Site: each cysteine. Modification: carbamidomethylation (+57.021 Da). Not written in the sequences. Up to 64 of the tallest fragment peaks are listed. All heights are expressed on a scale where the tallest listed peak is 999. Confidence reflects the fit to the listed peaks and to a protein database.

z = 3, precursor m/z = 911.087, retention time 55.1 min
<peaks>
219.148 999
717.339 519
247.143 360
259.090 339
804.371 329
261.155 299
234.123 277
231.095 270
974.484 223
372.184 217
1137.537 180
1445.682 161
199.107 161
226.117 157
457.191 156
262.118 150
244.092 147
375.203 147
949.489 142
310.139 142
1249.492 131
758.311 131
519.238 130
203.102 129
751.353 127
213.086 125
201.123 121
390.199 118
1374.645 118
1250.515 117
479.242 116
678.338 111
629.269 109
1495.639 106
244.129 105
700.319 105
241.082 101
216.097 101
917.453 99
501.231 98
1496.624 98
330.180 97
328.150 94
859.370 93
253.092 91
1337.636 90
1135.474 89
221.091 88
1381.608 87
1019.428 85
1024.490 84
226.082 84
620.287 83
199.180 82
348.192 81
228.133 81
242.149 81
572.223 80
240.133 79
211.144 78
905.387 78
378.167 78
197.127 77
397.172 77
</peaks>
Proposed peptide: FVTEFQDHTFENVYGLSPTEENK (confident, 99%)
Theoretical neutral mass: 2730.2449 Da | Explained intensity: 61% | Backbone bonds with an ion: 13 of 22 | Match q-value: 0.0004 | Precursor neutral mass: 2730.239 Da
Marked peaks: 261.155 (y(2)) | 390.199 (y(3)) | 519.238 (y(4)) | 620.287 (y(5)) | 717.339 (y(6)) | 804.371 (y(7)) | 917.453 (y(8)) | 974.484 (y(9)) | 1137.537 (y(10)) | 247.143 (b(2)) | 348.192 (b(3)) | 1381.608 (b(11)) | 1495.639 (b(12)) | 244.129 (y(2)-NH3) | 372.184 (y(3)-H2O) | 501.231 (y(4)-H2O) | 700.319 (y(6)-NH3) | 330.180 (b(3)-H2O) | 219.148 (a(2)) | 199.107 (int. PT) | 201.123 (int. VT) | 203.102 (int. TE-CO) | 213.086 (int. TE-H2O) | 216.097 (int. QD-CO) | 221.091 (int. YG) | 231.095 (int. TE) | 244.092 (int. QD) | 253.092 (int. DH) | 310.139 (int. PTE-H2O) | 328.150 (int. PTE) | 378.167 (int. TEF) | 457.191 (int. PTEE)
Another precursor seems to contribute: EELIDCLGTIAQSGTSK, 2+, precursor 911.45. Ions: 259.090 (b(2)) | 479.242 (y(5)) | 678.338 (y(7)) | 949.489 (y(10)) | 1337.636 (y(13))

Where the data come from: Peptides were produced with trypsin as the protease. Fragment ions were generated by HCD.